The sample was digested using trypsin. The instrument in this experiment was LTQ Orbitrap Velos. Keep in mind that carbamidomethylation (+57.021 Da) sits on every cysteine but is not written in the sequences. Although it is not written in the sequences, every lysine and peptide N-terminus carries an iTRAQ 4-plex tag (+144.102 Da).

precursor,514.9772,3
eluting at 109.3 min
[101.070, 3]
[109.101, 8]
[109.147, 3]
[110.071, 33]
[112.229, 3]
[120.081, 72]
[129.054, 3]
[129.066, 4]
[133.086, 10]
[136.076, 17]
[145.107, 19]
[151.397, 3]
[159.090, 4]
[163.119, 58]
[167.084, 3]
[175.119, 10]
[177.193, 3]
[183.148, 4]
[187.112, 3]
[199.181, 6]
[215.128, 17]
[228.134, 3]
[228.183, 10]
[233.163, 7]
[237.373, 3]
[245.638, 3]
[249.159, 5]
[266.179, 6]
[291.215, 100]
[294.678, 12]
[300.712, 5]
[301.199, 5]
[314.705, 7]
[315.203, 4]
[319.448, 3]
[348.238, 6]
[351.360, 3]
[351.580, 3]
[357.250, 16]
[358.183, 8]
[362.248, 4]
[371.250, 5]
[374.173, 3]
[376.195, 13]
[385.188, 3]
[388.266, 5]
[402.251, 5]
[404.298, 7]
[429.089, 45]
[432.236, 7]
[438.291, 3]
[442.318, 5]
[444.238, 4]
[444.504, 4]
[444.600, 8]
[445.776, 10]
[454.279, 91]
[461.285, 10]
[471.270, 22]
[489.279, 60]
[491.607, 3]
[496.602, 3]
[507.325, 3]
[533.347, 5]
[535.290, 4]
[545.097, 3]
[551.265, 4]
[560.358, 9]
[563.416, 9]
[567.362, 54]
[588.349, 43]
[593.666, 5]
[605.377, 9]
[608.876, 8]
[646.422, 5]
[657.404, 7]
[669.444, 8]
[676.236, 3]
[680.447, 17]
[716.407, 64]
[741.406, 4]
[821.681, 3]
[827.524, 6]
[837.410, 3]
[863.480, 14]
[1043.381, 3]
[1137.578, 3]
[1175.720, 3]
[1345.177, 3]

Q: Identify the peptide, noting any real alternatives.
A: SGSLVQFLLYK
Confidence: 0.99
Could also be: none close

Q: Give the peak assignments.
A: 291.215 = y1, 454.279 = y2, 120.081 = immonium F, 716.407 = b6, 489.279 = b4, 567.362 = y3, 588.349 = b5, 471.270 = b4-H2O, 145.107 = tag ion, 680.447 = y4, 136.076 = immonium Y, 863.480 = b7, 376.195 = b3, 461.285 = a4, 560.358 = a5, 358.183 = b3-H2O, 827.524 = y5, 101.070 = immonium Q, 228.134 = int. VQ

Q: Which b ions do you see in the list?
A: b3, b4, b5, b6 and b7.